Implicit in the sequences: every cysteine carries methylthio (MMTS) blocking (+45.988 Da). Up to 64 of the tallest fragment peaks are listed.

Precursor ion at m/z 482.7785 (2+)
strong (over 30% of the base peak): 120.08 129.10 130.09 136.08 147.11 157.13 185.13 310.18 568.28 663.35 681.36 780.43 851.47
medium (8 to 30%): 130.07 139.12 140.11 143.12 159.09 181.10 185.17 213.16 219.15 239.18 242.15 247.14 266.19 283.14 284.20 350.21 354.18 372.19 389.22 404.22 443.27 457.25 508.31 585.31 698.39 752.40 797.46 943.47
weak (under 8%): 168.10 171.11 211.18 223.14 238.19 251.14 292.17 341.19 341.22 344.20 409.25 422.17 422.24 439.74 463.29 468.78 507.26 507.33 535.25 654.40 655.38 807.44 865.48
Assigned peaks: no ion series assigned
Likeliest peptide: no peptide assigned
Observed mass: 963.542 Da

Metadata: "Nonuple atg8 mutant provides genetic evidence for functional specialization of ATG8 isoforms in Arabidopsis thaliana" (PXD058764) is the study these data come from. The origin of the sample is Arabidopsis thaliana. Sample details: strain: Col-0; material: seedlings, 7-day-old; extract: streptavidin pull-down of biotinylated proteins, on-bead trypsin digest. Proteins were subjected to digestion with trypsin. Instrument: Orbitrap Exploris 480 (fragmentation by HCD).